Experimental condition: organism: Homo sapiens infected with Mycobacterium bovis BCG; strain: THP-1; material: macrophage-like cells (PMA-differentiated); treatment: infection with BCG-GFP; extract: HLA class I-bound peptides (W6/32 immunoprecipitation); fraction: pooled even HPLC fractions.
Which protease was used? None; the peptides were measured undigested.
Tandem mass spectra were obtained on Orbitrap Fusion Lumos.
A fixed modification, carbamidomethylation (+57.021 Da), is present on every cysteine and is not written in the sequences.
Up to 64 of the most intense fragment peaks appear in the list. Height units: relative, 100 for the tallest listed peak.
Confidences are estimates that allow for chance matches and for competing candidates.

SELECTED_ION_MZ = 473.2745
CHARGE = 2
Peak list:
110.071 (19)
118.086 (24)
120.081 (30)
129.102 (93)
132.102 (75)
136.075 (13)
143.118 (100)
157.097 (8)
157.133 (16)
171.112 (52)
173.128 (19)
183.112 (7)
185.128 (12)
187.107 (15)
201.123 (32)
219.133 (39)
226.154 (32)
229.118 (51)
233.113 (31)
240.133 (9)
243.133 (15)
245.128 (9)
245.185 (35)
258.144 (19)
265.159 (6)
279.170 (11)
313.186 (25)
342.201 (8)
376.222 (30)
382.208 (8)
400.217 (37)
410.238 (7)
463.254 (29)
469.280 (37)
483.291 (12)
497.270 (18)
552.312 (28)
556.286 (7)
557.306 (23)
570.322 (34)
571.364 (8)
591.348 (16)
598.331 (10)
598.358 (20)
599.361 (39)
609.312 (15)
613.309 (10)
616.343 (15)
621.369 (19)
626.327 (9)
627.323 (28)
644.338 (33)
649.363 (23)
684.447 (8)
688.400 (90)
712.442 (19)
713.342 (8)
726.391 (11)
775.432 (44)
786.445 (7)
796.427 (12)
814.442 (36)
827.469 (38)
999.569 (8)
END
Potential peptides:
1. GLSPKSPFL, probability 99%
Molecular formula: C45H72N10O12
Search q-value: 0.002
Protein match: Protein NLRC5 (NLRC5, Q86WI3)
Neutral mass: 944.534 Da
Order not shown by the fragments: G1-L2
Fragment ions: 143.118 a_2, 688.400 y_6, 132.102 y_1, 171.112 b_2, 775.432 y_7, 400.217 internal SPKS, 814.442 b_8, 570.322 b_6, 226.154 internal PK, 201.123 internal LS, 120.081 immonium F, 376.222 y_3, 463.254 y_4, 552.312 b_6-H2O, 313.186 internal SPK, 557.306 internal PKSPF, 649.363 b_7-H2O, 258.144 b_3, 173.128 internal LS-CO, 591.348 y_5, 483.291 b_5, 796.427 b_8-H2O, 279.170 y_2, 240.133 b_3-H2O, 245.128 internal PF, 410.238 internal PKSP, 183.112 internal LS-H2O, 786.445 a_8